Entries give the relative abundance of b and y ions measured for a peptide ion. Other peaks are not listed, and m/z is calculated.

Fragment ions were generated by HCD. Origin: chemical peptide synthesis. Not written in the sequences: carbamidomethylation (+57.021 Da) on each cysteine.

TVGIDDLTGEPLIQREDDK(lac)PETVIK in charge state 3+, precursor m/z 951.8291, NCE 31
147.113 | 26 = y1
201.123 | 100 = b2
258.145 | 92 = b3
260.197 | 30 = y2
359.265 | 6 = y3
371.229 | 18 = b4
460.313 | 11 = y4
486.256 | 10 = b5
558.793 | 1 = y9^2+
589.356 | 4 = y5
601.283 | 10 = b6
623.314 | 8 = y10^2+
686.408 | 30 = y6
815.415 | 2 = b8
869.455 | 4 = b16^2+
872.436 | 1 = b9
886.524 | 50 = y7
927.004 | 53 = y15^2+
984.481 | 1 = b18^2+
991.526 | 13 = y16^2+
1001.551 | 10 = y8
1020.036 | 66 = y17^2+
1070.560 | 54 = y18^2+
1084.540 | 1 = b19^2+
1116.578 | 17 = y9
1127.102 | 15 = y19^2+
1184.616 | 45 = y20^2+
1242.129 | 48 = y21^2+
1298.671 | 8 = y22^2+
1327.182 | 25 = y23^2+
1401.722 | 2 = y11
1529.781 | 5 = y12
1608.859 | 1 = b15
1642.865 | 2 = y13
1737.902 | 2 = b16
1853.001 | 1 = y15
1967.956 | 1 = b18

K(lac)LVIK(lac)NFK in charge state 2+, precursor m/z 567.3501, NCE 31
147.113 | 71 = y1
314.207 | 100 = b2
408.224 | 16 = y3
410.750 | 2 = y6^2+
413.276 | 25 = b3
526.360 | 7 = b4
608.340 | 32 = y4
721.424 | 51 = y5
820.493 | 69 = y6
933.577 | 22 = y7

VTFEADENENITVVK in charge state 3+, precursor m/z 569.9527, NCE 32
147.113 | 100 = y1
173.128 | 84 = y3^2+
201.123 | 68 = b2
246.181 | 36 = y2
345.250 | 26 = y3
348.192 | 1 = b3
446.297 | 44 = y4
523.280 | 2 = y9^2+
548.271 | 23 = b5
559.381 | 14 = y5
673.424 | 24 = y6
792.341 | 6 = b7
802.467 | 12 = y7
804.891 | 1 = y14^2+
906.384 | 13 = b8
1035.427 | 5 = b9
1045.552 | 4 = y9
1231.616 | 11 = y11

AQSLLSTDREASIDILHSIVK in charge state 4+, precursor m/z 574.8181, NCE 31
147.113 | 33 = y1
195.124 | 3 = y5^3+
200.103 | 100 = b2
246.181 | 13 = y2
287.135 | 17 = b3
292.182 | 11 = y5^2+
348.724 | 5 = y6^2+
359.265 | 3 = y3
400.219 | 1 = b4
405.266 | 15 = y7^2+
446.297 | 16 = y4
462.779 | 8 = y8^2+
494.288 | 2 = y13^3+
519.321 | 3 = y9^2+
562.837 | 2 = y10^2+
566.312 | 12 = y15^3+
583.356 | 40 = y5
586.799 | 1 = b11^2+
595.323 | 25 = y16^3+
598.356 | 1 = y11^2+
630.315 | 1 = b12^2+
633.018 | 11 = y17^3+
662.877 | 1 = y12^2+
670.713 | 10 = y18^3+
684.364 | 1 = b19^3+
696.440 | 25 = y6
699.723 | 22 = y19^3+
717.387 | 2 = b20^3+
740.928 | 4 = y13^2+
798.441 | 6 = y14^2+
809.524 | 12 = y7
816.410 | 1 = b8
848.965 | 13 = y15^2+
892.481 | 81 = y16^2+
924.551 | 27 = y8
925.984 | 1 = b17^2+
949.023 | 48 = y17^2+
1037.635 | 2 = y9
1124.667 | 2 = y10
1195.704 | 2 = y11
1324.747 | 1 = y12

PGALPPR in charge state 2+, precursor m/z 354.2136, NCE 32
155.081 | 30 = b2
175.119 | 32 = y1
226.119 | 61 = b3
272.172 | 7 = y2
339.203 | 11 = b4
369.224 | 73 = y3
436.255 | 1 = b5
482.309 | 19 = y4
533.308 | 2 = b6
553.346 | 34 = y5
610.367 | 100 = y6

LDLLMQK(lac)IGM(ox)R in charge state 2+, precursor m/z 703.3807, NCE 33
175.119 | 26 = y1
229.118 | 55 = b2
322.154 | 8 = y2
342.202 | 100 = b3
379.176 | 41 = y3
410.721 | 5 = y6^2+
455.286 | 12 = b4
476.241 | 8 = y7^2+
492.260 | 34 = y4
532.783 | 4 = y8^2+
692.376 | 32 = y5
714.385 | 3 = b6
820.435 | 48 = y6
914.502 | 6 = b7
951.475 | 72 = y7
1064.559 | 27 = y8
1177.643 | 8 = y9
1292.670 | 4 = y10

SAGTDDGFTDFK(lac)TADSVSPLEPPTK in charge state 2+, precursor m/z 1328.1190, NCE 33
147.113 | 5 = y1
345.213 | 17 = y3
442.266 | 100 = y4
571.309 | 8 = y5
781.445 | 9 = y7
868.477 | 9 = y8

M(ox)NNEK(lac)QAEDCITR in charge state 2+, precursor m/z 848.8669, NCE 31
175.119 | 100 = y1
262.086 | 44 = b2
276.167 | 30 = y2
376.129 | 19 = b3
389.251 | 3 = y3
505.171 | 31 = b4
549.281 | 11 = y4
661.306 | 2 = y10^2+
833.346 | 5 = b6
1148.452 | 1 = b9
1435.648 | 4 = y11